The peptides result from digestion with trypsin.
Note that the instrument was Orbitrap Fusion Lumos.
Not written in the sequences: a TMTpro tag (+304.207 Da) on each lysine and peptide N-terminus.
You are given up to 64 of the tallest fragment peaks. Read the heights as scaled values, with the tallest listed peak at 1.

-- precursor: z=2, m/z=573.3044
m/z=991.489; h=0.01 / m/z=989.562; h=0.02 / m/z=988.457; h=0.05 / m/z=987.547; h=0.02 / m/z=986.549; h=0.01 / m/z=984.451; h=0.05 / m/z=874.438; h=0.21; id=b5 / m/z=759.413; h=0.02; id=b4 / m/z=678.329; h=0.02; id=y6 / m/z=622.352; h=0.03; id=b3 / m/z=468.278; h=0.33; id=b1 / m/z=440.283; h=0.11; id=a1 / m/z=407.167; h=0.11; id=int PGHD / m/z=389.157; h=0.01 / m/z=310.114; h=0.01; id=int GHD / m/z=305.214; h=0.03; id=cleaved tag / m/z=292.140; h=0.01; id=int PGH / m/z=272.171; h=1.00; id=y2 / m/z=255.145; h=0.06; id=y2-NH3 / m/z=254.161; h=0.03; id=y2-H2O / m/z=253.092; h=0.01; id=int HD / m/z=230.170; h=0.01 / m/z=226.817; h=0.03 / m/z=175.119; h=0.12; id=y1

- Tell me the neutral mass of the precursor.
  1144.594 Da, where the mass equals 2 times (m/z − 1.00728).

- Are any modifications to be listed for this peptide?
  No, none.

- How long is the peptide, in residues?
  Number of residues: 7.

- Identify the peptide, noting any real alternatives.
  {"YPGHDPR": "highly likely, 95%"}

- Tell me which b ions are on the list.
  b1, b3, b4 and b5.